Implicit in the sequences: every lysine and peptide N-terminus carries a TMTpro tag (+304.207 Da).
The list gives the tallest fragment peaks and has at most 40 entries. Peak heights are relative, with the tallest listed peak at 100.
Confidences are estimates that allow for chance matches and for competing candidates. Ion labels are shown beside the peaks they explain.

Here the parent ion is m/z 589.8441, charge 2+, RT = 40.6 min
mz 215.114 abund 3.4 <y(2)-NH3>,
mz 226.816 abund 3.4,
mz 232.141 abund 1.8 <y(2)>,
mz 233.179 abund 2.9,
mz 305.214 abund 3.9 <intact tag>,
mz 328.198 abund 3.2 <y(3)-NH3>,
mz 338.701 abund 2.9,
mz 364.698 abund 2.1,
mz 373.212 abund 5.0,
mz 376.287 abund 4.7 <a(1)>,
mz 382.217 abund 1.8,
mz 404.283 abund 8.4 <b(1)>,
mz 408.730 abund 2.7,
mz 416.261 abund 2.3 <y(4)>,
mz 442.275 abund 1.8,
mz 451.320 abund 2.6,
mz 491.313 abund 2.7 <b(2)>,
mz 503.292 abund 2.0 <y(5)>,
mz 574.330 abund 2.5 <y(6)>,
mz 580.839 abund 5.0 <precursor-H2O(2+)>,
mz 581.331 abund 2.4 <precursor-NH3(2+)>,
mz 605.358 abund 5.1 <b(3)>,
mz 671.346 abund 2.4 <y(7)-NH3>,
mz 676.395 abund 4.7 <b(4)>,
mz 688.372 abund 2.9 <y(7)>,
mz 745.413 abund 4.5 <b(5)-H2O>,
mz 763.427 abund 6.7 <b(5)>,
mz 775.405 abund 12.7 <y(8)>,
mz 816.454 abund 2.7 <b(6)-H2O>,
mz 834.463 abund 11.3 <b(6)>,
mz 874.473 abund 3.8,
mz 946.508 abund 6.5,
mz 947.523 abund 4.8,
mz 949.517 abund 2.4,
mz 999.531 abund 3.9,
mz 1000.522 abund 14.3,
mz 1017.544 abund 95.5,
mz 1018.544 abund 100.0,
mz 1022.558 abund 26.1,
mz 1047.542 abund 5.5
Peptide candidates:
* VSNASALGR | 99%
Precursor mass error: -0.3 ppm | Backbone bonds with an ion: 7 of 8 | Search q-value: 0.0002 | Order not fixed by the main ion series: G8-R9

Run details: The protease used was trypsin. Note that the instrument was Orbitrap Fusion Lumos.